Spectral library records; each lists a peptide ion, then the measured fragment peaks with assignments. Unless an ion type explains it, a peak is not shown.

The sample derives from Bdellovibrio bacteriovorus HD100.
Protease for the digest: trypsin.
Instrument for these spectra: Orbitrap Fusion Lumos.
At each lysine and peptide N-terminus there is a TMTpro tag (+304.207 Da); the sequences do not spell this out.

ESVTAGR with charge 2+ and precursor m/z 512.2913
> 215.113 , 24 = y2-NH3
> 232.140 , 11 = y2
> 286.150 , 16 = y3-NH3
> 303.177 , 14 = y3
> 305.214 , 14 = cleaved tag
> 387.199 , 21 = y4-NH3
> 404.225 , 17 = y4
> 406.264 , 7 = a1
> 434.255 , 29 = b1
> 503.289 , 29 = y5
> 521.288 , 41 = b2
> 590.325 , 100 = y6
> 592.361 , 15 = a3
> 602.348 , 8 = b3-H2O
> 620.357 , 55 = b3
> 703.395 , 21 = b4-H2O
> 721.406 , 59 = b4
> 774.433 , 10 = b5-H2O
> 792.447 , 23 = b5
How sure: very strong